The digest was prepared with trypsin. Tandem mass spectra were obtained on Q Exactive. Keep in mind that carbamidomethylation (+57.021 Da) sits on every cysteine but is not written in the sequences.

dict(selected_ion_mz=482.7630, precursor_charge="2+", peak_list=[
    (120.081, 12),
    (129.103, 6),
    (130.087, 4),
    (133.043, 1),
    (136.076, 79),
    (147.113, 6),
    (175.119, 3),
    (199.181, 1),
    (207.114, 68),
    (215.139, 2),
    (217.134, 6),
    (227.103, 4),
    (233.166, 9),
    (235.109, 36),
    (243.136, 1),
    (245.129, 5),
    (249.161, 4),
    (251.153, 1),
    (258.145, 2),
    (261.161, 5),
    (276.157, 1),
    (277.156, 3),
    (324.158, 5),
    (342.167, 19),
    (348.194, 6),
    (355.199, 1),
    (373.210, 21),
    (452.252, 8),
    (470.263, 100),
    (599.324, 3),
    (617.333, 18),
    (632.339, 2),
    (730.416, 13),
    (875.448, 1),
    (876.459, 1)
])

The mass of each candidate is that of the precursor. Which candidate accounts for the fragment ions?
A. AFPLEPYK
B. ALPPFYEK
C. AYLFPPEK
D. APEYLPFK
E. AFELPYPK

C fits best.

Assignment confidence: confident, 99%
Peak labels:
| m/z | ion |
|---|---|
| 470.263 | y4 |
| 136.076 | imm. Y |
| 207.114 | a2 |
| 235.109 | b2 |
| 373.210 | y3 |
| 617.333 | y5 |
| 730.416 | y6 |
| 120.081 | imm. F |
| 233.166 | internal-LF-CO |
| 452.252 | y4-H2O |
| 217.134 | internal-FP-CO |
| 348.194 | b3 |
| 147.113 | y1 |
| 129.103 | y1-H2O |
| 245.129 | internal-FP |
| 324.158 | internal-PPE |
| 261.161 | internal-LF |
| 130.087 | y1-NH3 |
| 249.161 | internal-YL-CO |
| 227.103 | internal-PE |
| 599.324 | y5-H2O |
| 277.156 | internal-YL |
| 258.145 | y2-H2O |
| 876.459 | y7-NH3 |
| 276.157 | y2 |
| 355.199 | y3-H2O |